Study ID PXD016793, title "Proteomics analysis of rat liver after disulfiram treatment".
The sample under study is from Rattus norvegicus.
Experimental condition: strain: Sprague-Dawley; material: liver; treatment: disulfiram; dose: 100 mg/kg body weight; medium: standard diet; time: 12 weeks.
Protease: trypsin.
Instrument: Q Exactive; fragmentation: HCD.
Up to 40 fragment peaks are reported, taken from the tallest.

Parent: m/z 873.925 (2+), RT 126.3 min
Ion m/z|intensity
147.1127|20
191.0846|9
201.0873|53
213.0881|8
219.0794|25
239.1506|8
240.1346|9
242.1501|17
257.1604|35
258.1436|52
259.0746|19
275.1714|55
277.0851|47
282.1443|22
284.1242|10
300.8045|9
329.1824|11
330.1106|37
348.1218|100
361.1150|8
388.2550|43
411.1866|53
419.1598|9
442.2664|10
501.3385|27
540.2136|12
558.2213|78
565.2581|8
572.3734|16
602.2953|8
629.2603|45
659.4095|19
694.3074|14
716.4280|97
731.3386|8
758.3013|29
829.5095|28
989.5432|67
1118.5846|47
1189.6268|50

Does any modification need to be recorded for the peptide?
Yes, record cyclisation to pyroglutamate on the N-terminus, oxidation on M5 and carbamidomethylation on C8.

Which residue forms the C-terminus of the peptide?
K, lysine.

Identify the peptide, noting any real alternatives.
[Gln->pyro-Glu]-QVAEM[Oxidation]AEC[Carbamidomethyl]IGSALIQK [very high, 99%]

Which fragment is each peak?
147.11 y1 | 191.08 internal M[Oxidation]A-28 | 201.09 internal AE | 219.08 internal M[Oxidation]A | 242.15 internal IQ | 257.16 y2-18 | 258.14 y2-17 | 259.07 internal EM[Oxidation]-18 | 275.17 y2 | 277.09 internal EM[Oxidation] | 282.14 b3 | 329.18 internal IGSA | 330.11 internal AEM[Oxidation]-18 | 348.12 internal AEM[Oxidation] | 361.12 internal AEC[Carbamidomethyl] | 388.26 y3 | 411.19 b4 | 419.16 internal AEM[Oxidation]A | 501.34 y4 | 540.21 b5-18 | 558.22 b5 | 565.26 b6-64 | 572.37 y5 | 629.26 b6 | 659.41 y6 | 694.31 b7-64 | 716.43 y7 | 758.30 b7 | 829.51 y8 | 989.54 y9 | 1118.58 y10 | 1189.63 y11

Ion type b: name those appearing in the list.
b3, b4, b5, b6 and b7.

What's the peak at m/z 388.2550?
m/z 388.2550 is labelled y3, which refers to the last 3 residues (IQK), charge 1+.